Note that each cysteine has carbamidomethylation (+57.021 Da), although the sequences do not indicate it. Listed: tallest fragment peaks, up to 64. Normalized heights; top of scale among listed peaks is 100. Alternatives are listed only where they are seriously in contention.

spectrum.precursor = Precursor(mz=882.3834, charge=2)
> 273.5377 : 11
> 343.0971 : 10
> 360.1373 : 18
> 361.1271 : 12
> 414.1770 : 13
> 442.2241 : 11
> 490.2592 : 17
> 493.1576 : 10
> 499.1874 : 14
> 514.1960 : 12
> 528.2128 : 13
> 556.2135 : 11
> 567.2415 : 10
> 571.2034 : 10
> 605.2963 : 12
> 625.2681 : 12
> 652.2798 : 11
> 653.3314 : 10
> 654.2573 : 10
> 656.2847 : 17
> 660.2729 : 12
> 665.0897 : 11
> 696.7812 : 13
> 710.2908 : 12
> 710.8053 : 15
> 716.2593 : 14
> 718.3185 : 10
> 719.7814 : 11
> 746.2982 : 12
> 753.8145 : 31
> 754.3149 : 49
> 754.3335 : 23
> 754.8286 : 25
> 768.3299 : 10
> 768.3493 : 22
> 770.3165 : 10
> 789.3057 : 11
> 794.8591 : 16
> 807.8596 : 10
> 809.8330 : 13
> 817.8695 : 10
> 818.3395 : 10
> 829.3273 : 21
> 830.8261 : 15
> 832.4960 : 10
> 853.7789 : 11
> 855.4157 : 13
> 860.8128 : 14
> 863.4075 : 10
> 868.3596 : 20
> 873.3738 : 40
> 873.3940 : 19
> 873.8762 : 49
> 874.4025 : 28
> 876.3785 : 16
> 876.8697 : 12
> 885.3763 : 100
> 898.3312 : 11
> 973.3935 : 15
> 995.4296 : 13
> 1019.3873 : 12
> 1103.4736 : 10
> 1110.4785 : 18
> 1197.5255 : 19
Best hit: EKPQCQSDWQCLGK (prob. 0.50); another sequence or form (prob. 0.50)
Precursor neutral mass: 1762.752 Da
Peaks accounted for:
> 273.5377 : 11 none
> 343.0971 : 10 none
> 360.1373 : 18 none
> 361.1271 : 12 none
> 414.1770 : 13 none
> 442.2241 : 11 none
> 490.2592 : 17 none
> 493.1576 : 10 none
> 499.1874 : 14 none
> 514.1960 : 12 none
> 528.2128 : 13 none
> 556.2135 : 11 none
> 567.2415 : 10 none
> 571.2034 : 10 none
> 605.2963 : 12 y5
> 625.2681 : 12 b5-H2O
> 652.2798 : 11 none
> 653.3314 : 10 none
> 654.2573 : 10 none
> 656.2847 : 17 none
> 660.2729 : 12 none
> 665.0897 : 11 none
> 696.7812 : 13 y11-NH3++
> 710.2908 : 12 none
> 710.8053 : 15 none
> 716.2593 : 14 none
> 718.3185 : 10 none
> 719.7814 : 11 none
> 746.2982 : 12 none
> 753.8145 : 31 y12++
> 754.3149 : 49 b6-NH3
> 754.3335 : 23 none
> 754.8286 : 25 none
> 768.3299 : 10 none
> 768.3493 : 22 none
> 770.3165 : 10 none
> 789.3057 : 11 none
> 794.8591 : 16 none
> 807.8596 : 10 none
> 809.8330 : 13 none
> 817.8695 : 10 y13++
> 818.3395 : 10 none
> 829.3273 : 21 none
> 830.8261 : 15 none
> 832.4960 : 10 none
> 853.7789 : 11 none
> 855.4157 : 13 none
> 860.8128 : 14 none
> 863.4075 : 10 none
> 868.3596 : 20 none
> 873.3738 : 40 none
> 873.3940 : 19 precursor-H2O++
> 873.8762 : 49 precursor-NH3++
> 874.4025 : 28 none
> 876.3785 : 16 none
> 876.8697 : 12 none
> 885.3763 : 100 none
> 898.3312 : 11 none
> 973.3935 : 15 b8
> 995.4296 : 13 none
> 1019.3873 : 12 none
> 1103.4736 : 10 y9-H2O
> 1110.4785 : 18 none
> 1197.5255 : 19 none

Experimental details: Sample conditions: organism: Macaca fascicularis; material: sperm. Proteins were cut into peptides with trypsin. Mass spectrometer: timsTOF Pro.